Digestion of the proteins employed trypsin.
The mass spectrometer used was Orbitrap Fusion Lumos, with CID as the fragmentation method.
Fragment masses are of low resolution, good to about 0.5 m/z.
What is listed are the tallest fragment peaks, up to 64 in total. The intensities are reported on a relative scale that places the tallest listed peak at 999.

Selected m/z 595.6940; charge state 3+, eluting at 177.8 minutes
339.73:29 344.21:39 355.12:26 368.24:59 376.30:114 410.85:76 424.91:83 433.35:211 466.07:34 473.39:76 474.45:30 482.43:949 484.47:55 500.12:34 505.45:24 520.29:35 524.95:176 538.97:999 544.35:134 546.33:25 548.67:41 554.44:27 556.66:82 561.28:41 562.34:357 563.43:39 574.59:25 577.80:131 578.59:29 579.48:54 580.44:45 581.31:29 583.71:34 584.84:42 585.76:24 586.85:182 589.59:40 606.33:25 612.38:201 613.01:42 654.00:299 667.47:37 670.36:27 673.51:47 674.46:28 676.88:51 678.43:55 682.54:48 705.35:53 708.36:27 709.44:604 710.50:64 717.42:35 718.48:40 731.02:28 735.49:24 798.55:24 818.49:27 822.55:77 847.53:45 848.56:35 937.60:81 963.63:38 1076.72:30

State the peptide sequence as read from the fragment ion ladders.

The precursor at m/z 595.6940 with charge 3+ has a neutral mass of 1784.060 Da.

y series, read from the C-terminus, starting from water plus a proton (19.018):
y1 376.30: +357.28 = K(+229.16)
y2 433.35: +57.05 = G
y3 562.34: +128.99 = a mass that would fit E
y4 709.44: +147.10 = F
y5 822.55: +113.11 = L/I
y6 937.60: +115.05 = D
Subtract the last y ion from the whole peptide (MH+): 847.47 = an unresolved gap

b ions: N-terminus first, starting mass one proton (1.007):
b? 579.48: +578.47 = maybe W + Y, after taking off the terminal +229.16; order not shown
b? 678.43: +98.95 = V
b? 735.49: +57.06 = G
b? 963.63: +228.14 = maybe D + L/I, or E + V, or M + P, or N + N; order not shown
b? 1076.72: +113.09 = L/I

From b 735.49, y 937.60 and the neutral mass: 112.98 = L/I

Reading, N- to C-terminus: <578.47>VGLDLF<128.99>GK(+229.16) (unresolved stretches are given as masses). L is written for L/I.

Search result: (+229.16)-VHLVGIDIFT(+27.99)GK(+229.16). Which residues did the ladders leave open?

578.47 = (+229.16)-VHL (calculated 578.374)
128.99 = T(+27.99) (calculated 129.043)
Total: 1784.060 Da calculated, 1784.060 Da from the precursor.

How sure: 90%
Peak identities: {"376.30": "y1", "433.35": "y2", "562.34": "y3", "709.44": "y4", "822.55": "y5", "937.60": "y6", "554.44": "y8^2", "579.48": "b3", "678.43": "b4", "735.49": "b5", "424.91": "b6^2", "963.63": "b7", "482.43": "b7^2", "1076.72": "b8", "538.97": "b8^2", "612.38": "b9^2", "544.35": "y3-18", "563.43": "y3 iso1", "710.50": "y4 iso1"}